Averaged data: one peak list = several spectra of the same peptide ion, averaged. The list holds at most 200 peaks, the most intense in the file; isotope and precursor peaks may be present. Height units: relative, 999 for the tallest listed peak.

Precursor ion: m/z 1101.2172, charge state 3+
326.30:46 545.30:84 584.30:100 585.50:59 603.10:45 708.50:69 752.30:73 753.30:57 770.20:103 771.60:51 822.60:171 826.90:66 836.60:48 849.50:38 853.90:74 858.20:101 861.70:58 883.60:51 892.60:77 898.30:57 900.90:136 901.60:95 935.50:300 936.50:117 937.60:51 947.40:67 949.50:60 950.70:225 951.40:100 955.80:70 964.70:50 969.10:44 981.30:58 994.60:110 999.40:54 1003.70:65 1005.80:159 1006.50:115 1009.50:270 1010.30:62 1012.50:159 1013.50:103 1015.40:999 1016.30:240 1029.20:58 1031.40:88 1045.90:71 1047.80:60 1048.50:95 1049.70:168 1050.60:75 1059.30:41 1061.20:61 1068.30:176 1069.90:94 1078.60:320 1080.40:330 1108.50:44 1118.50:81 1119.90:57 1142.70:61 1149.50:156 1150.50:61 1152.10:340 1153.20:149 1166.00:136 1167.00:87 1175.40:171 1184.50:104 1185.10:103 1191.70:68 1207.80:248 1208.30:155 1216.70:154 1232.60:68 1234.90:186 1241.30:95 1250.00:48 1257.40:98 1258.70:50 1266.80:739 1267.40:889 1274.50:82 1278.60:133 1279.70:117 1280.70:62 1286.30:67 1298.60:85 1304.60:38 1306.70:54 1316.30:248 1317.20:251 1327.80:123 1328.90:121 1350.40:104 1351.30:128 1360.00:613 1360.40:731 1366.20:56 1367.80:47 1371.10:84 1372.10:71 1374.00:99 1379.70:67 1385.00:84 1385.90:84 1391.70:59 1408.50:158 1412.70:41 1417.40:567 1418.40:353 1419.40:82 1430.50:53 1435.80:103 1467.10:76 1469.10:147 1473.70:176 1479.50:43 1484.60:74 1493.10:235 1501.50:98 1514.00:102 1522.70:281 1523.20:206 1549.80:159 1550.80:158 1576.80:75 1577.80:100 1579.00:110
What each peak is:
m/z 545.30: y5
m/z 708.50: y6 +Y
m/z 822.60: y7 +N
m/z 935.50: y8 +L
m/z 1048.50: y9 +I
m/z 1149.50: y10 +T
m/z 1278.60: y11 +E
m/z 1391.70: y12 +L
m/z 1576.80: y14 +GQ
m/z 950.70: y17++ +VSH
m/z 1078.60: y20++ +GAQ
m/z 1152.10: y21++ +M[Oxidation]
m/z 1266.80: y23++ +TQ
m/z 1316.30: y24++ +V
m/z 1360.00: y25++ +S
m/z 1417.40: y26++ +D
m/z 1473.70: y27++ +L
m/z 1522.70: y28++ +P
m/z 1015.40: y28+++
m/z 584.30: b6
m/z 770.20: b8 +SV
m/z 999.40: b10 +TQ
m/z 1274.50: b13 +M[Oxidation]GA
m/z 1501.50: b15 +QV
m/z 1012.50: b20++
m/z 1184.50: b23++ +ETI
m/z 1435.80: b27++
m/z 1493.10: b28++ +D
m/z 1549.80: b29++ +I
m/z 752.30: b8-H2O
m/z 1118.50: b22-H2O++ or a11
m/z 936.50: y8 iso1
m/z 1150.50: y10 iso1
m/z 1279.70: y11 iso1
Best hit: SGNPLDSVTQM[Oxidation]GAQVSHGQLETILNYIDIGK
Match probability: 99%
Modifications: oxidation on M11 | Elemental formula: C141H229N39O50S | Matched intensity: 40% | Cleavages seen: 23 of 30 | Order not shown by the fragments: S1-N3, T9-Q10, G12-A13, S16-H17, G18-Q19, G30-K31

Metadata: The sample was taken from Escherichia coli. Ion dissociation was performed by CID. Fragment tolerance: 0.5 m/z.